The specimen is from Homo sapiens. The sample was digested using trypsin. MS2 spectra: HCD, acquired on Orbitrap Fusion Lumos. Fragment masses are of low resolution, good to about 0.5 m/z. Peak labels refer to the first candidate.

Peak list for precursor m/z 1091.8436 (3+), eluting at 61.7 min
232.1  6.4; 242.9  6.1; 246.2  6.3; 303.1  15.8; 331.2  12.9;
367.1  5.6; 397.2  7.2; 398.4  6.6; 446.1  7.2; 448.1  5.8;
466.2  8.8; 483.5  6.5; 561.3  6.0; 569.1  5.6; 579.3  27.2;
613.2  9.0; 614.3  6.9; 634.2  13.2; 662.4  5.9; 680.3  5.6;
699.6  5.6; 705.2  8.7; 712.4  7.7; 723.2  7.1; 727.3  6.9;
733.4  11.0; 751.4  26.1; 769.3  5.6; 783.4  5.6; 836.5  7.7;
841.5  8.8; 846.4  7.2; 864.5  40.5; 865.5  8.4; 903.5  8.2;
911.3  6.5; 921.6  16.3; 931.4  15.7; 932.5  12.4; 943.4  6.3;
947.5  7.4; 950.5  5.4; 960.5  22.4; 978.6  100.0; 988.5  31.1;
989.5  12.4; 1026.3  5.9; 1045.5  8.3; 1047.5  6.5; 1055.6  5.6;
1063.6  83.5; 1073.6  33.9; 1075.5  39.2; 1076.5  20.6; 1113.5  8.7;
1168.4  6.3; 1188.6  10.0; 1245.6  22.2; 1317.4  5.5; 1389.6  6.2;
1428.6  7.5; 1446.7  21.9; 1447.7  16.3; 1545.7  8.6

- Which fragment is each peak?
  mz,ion
246.2,y2 +AR
446.1,y4 +AE
634.2,y6 +GM
931.4,y9 +PEA
466.2,y9++
988.5,y10 +G
1075.5,y11 +S
1188.6,y12 +I
1245.6,y13 +G
1389.6,y15 +GS
1446.7,y16 +G
1545.7,y17 +V
232.1,b3 +SSG
331.2,b4 +V
727.3,b8
943.4,b10 +SE
1113.5,b12 +VA
864.5,b18++
1428.6,y16-H2O
303.1,a4
989.5,y10 iso1
1076.5,y11 iso1
1447.7,y16 iso1

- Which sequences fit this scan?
  SSGVPGLESEVAGAQETEVGGSGISGPEAGMAEAR
How sure: almost certain, 98%

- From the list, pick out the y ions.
  y2, y4, y6, y9, y10, y11, y12, y13, y15, y16 and y17.